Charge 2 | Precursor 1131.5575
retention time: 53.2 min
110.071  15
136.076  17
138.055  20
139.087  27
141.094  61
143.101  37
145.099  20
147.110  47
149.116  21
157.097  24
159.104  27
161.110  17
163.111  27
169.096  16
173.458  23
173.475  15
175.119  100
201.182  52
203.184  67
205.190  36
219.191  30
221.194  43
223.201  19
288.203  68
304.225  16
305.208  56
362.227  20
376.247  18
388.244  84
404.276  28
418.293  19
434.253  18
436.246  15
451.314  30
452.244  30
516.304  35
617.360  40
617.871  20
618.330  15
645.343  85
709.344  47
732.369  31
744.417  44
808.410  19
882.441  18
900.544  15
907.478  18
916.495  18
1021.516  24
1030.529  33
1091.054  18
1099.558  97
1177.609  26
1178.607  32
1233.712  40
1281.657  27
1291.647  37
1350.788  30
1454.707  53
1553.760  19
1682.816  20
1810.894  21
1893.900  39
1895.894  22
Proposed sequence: [+304.2054]-M[+15.9949]QEVYNFNAINNSEIR
Estimated confidence: 99%
Not ruled out: none close
Modified residues: an iTRAQ 8-plex tag on the N-terminus and oxidation on M1; Elemental formula: C90[13C]7H152N27[15N]O32S; Theoretical neutral mass: 2261.1053 Da; Bond coverage: 12 of 15; Measured neutral mass: 2261.100 Da; Residues the ladder does not order: A9-I10, N12-E14
Peak annotations: y1 (175.119), precursor-64(2+) (1099.558), y2 (288.203), y12 (1454.707), b3 (709.344), b4-64 (744.417), y11 (1291.647), y9 (1030.529), y10 13C (1178.607), y6 (732.369), b1 (452.244), y10 (1177.609), y15 (1810.894), y14 (1682.816), y13 (1553.760), b4 (808.410), y8 (916.495), b5-64 (907.478), imm Y (136.076), y5 (618.330)

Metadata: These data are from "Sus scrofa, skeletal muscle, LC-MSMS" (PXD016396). Sample organism: Sus scrofa domesticus. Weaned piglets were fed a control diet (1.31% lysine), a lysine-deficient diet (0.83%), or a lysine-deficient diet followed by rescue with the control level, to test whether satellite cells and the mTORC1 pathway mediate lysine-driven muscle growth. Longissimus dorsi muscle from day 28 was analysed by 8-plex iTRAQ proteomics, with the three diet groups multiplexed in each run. Conditions of this sample: run type: fraction series; strain: Duroc x Landrace x Large White crossbred; material: longissimus dorsi skeletal muscle; multiplexed diets: control (1.31% lysine), lysine deficiency (0.83% lysine), lysine rescue, pooled reference; fraction: 14. The peptides result from digestion with trypsin. Mass spectrometer: Orbitrap Fusion. Fragmentation method: HCD.